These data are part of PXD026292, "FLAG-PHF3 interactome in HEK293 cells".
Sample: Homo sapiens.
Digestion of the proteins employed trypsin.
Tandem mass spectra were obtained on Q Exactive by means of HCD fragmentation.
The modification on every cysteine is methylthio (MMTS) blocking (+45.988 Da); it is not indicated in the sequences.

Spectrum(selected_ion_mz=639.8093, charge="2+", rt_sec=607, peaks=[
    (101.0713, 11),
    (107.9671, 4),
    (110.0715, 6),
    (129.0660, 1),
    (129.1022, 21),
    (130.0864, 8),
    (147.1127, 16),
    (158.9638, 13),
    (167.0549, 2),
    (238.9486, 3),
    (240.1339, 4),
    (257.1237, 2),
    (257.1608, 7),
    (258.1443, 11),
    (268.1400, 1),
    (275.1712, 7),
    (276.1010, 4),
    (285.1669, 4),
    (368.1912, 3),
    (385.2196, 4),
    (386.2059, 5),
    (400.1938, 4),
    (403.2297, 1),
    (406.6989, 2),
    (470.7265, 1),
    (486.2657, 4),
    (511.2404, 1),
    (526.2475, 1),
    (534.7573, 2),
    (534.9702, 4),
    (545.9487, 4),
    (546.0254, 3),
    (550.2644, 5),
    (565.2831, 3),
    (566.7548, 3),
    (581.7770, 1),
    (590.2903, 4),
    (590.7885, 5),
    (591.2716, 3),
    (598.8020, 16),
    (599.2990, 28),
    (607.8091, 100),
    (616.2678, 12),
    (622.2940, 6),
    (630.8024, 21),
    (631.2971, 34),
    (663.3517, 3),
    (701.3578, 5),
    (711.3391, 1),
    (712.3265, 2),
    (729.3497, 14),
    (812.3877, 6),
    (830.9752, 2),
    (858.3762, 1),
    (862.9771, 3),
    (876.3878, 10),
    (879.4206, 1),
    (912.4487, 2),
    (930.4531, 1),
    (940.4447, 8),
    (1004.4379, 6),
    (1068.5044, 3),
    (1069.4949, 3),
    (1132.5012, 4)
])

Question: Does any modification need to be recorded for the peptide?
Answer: Yes, the peptide has oxidation on M7.

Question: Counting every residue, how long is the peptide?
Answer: Residue count: 10.

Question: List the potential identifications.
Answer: QRDSEIM[+15.9949]QQK (confidence 0.99)

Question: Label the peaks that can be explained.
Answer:
101.0713,a1
129.1022,y1-H2O
130.0864,y1-NH3
147.1127,y1
257.1608,y2-H2O
258.1443,y2-NH3
268.1400,b2-NH3
275.1712,y2
285.1669,b2
385.2196,y3-H2O
386.2059,y3-NH3
400.1938,b3
403.2297,y3
486.2657,y4-CH4SO
550.2644,y4
566.7548,b9++
607.8091,p-CH4SO++
616.2678,b5
630.8024,p-H2O++
631.2971,p-NH3++
663.3517,y5
701.3578,a6
711.3391,b6-H2O
712.3265,b6-NH3
729.3497,b6
812.3877,b7-CH4SO
858.3762,b7-H2O
876.3878,b7
879.4206,y7
930.4531,y8-CH4SO
940.4447,b8-CH4SO
1004.4379,b8
1068.5044,b9-CH4SO
1132.5012,b9